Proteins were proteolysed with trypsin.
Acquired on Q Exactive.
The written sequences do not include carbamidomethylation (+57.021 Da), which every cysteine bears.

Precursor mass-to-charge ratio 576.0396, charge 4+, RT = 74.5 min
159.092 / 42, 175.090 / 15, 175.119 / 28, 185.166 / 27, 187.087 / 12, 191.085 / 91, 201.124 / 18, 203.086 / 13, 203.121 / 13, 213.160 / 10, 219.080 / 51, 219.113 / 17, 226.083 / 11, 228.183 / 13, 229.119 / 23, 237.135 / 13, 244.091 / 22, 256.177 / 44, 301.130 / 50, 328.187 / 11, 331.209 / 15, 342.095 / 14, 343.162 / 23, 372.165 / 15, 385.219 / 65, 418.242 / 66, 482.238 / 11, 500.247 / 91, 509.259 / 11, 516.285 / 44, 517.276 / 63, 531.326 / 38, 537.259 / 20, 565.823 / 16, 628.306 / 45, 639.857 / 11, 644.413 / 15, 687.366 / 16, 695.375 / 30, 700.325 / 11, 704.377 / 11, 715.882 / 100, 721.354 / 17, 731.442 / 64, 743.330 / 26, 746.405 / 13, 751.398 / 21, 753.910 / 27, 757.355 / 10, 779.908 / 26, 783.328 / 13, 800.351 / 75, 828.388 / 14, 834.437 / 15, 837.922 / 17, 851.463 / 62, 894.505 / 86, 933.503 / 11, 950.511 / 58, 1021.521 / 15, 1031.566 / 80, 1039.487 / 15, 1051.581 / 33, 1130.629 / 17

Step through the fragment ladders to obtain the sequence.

The precursor at m/z 576.0396 with charge 4+ has a neutral mass of 2300.129 Da.

y fragments, read from the C-terminus, starting with one water and one proton (19.018):
y1 175.119: +156.101 = R
y(n) 331.209: +156.090 = a gap (could be R, or G + V, in either order)
y(n) 418.242: +87.033 = S
y(n) 531.326: +113.084 = L/I
y(n) 644.413: +113.087 = L/I
y(n) 731.442: +87.029 = S
y(n) 894.505: +163.063 = Y
y(n) 1031.566: +137.061 = H
y(n) 1130.629: +99.063 = V
Beyond the last y ion, up to the whole peptide (MH+): 1170.51 = a gap, left open

b series, N-terminal residue first, counted from a proton (1.007):
b2 256.177: +255.170 = a gap (could be R + V, in either order)
b3 385.219: +129.042 = E
b4 500.247: +115.028 = D
b5 628.306: +128.059 = Q
b6 743.330: +115.024 = D
b7 800.351: +57.021 = G

From b 800.351, y 1130.629 and the neutral mass: 371.16 = a gap, left open

So far the sequence reads <255.170>EDQDG<371.16>VHYSLLS<156.090>R, with masses in place of the unread parts. Any L could be I.

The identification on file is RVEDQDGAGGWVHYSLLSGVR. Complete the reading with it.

RV accounts for the 255.170 gap (calc. 255.170).
AGGW accounts for the 371.16 gap (calc. 371.159).
GV accounts for the 156.090 gap (calc. 156.090).
Whole peptide: calculated 2300.130 Da, measured 2300.129.

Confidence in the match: very high, 99%
Identified fragments:
159.09  immonium W
175.12  y(1)
201.12  int(SL)
228.18  a(2)
229.12  int(VE)
237.14  int(VH)
244.09  int(DQ)
256.18  b(2)
301.13  int(HY)
331.21  y(3)
372.17  b(6)++
385.22  b(3)
418.24  y(4)
482.24  b(4)-H2O
500.25  b(4)
516.29  y(9)++
531.33  y(5)
565.82  y(10)++
628.31  b(5)
644.41  y(6)
687.37  y(12)++
715.88  y(13)++
731.44  y(7)
743.33  b(6)
751.40  y(14)++
779.91  y(15)++
783.33  b(7)-NH3
800.35  b(7)
894.51  y(8)
1031.57  y(9)
1130.63  y(10)